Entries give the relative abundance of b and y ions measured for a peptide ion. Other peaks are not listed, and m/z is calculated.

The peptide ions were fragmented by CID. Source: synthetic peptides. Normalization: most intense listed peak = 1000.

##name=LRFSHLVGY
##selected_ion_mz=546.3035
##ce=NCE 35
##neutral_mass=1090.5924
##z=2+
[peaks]
182.081  60 y1
239.103  70 y2
270.192  20 b2
321.180  150 b5²⁺
338.171  80 y3
377.722  670 b6²⁺
427.256  1000 b7²⁺
451.255  30 y4
455.767  500 b8²⁺
504.293  30 b4
588.314  20 y5
641.352  260 b5
754.436  350 b6
822.414  20 y7
853.504  90 b7
910.526  20 b8
END

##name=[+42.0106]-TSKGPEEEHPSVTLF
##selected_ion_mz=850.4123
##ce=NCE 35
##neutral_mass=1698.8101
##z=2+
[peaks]
279.170  20 y2
359.193  20 b3
380.218  30 y3
416.214  40 b4
519.230  40 b9²⁺
566.318  10 y5
567.757  10 b10²⁺
611.273  70 b11²⁺
642.309  70 b6
660.807  180 b12²⁺
663.371  490 y6
671.320  30 y12²⁺
711.331  250 b13²⁺
735.367  100 y13²⁺
767.873  350 b14²⁺
771.352  50 b7
778.883  180 y14²⁺
800.430  150 y7
900.395  50 b8
929.473  60 y8
1037.453  1000 b9
1058.515  100 y9
1134.506  30 b10
1187.558  20 y10
1221.538  40 b11
1284.611  230 y11
1320.607  120 b12
1341.632  470 y12
END

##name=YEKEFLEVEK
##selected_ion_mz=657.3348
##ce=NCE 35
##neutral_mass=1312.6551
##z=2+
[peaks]
276.155  140 y2
293.113  180 b2
375.224  290 y3
405.705  30 b6²⁺
421.208  90 b3
470.227  10 b7²⁺
504.266  270 y4
511.282  1000 y8²⁺
519.761  20 b8²⁺
550.251  440 b4
575.803  160 y9²⁺
584.282  60 b9²⁺
617.350  560 y5
697.319  120 b5
764.419  810 y6
810.403  210 b6
893.461  1000 y7
939.446  270 b7
1021.556  770 y8
1038.514  330 b8
1150.599  60 y9
1167.557  270 b9
END

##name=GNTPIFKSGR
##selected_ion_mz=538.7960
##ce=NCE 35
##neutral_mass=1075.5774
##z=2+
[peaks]
172.072  30 b2
232.140  30 y2
273.119  80 b3
319.172  160 y3
354.214  20 y6²⁺
402.740  1000 y7²⁺
447.267  120 y4
451.740  10 b9²⁺
453.264  400 y8²⁺
510.285  50 y9²⁺
594.336  280 y5
630.325  30 b6
707.420  60 y6
804.473  610 y7
845.452  20 b8
905.520  30 y8
END

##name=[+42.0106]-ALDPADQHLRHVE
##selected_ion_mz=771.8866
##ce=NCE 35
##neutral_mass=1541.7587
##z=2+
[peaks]
342.166  10 b3
384.188  50 y3
439.219  10 b4
459.749  20 y7²⁺
517.262  20 y8²⁺
540.289  90 y4
552.781  10 y9²⁺
580.296  40 b10²⁺
601.307  1000 y10²⁺
625.283  40 b6
648.826  220 b11²⁺
653.373  60 y5
658.821  40 y11²⁺
698.360  190 b12²⁺
715.363  30 y12²⁺
753.341  60 b7
790.432  60 y6
890.400  30 b8
918.490  100 y7
1003.484  30 b9
1033.517  30 y8
1104.554  10 y9
1159.585  60 b10
1201.607  60 y10
END

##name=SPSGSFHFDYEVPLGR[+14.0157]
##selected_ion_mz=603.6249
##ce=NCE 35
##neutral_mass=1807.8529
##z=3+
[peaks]
185.092  40 b2
189.135  20 y1
228.650  150 y4²⁺
246.156  40 y2
272.124  10 b3
278.184  30 y5²⁺
329.146  20 b4
342.706  20 y6²⁺
350.656  20 b7²⁺
359.240  70 y3
416.178  20 b5
424.237  30 y7²⁺
456.293  1000 y4
481.751  120 y8²⁺
555.361  200 y5
563.246  130 b6
623.814  60 y10²⁺
627.757  300 b11²⁺
677.291  650 b12²⁺
684.404  80 y6
697.349  20 y11²⁺
700.305  40 b7
725.817  50 b13²⁺
740.865  290 y12²⁺
769.375  190 y13²⁺
782.359  610 b14²⁺
810.870  30 b15²⁺
812.891  620 y14²⁺
847.467  120 y7
861.418  10 y15²⁺
962.494  60 y8
1109.563  10 y9
1125.464  10 b10
1254.506  70 b11
1353.575  40 b12
END

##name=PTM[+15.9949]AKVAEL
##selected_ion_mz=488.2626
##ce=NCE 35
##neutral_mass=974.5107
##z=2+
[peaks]
199.108  215 b2
261.145  63 y2
315.695  89 y6²⁺
332.182  63 y3
346.143  101 b3
358.194  89 b7²⁺
389.212  51 y7²⁺
417.180  152 b4
422.715  1000 b8²⁺
431.250  329 y4
439.736  240 y8²⁺
545.275  139 b5
559.345  114 y5
630.382  316 y6
644.344  152 b6
715.381  304 b7
777.417  607 y7
844.423  266 b8
878.465  190 y8
END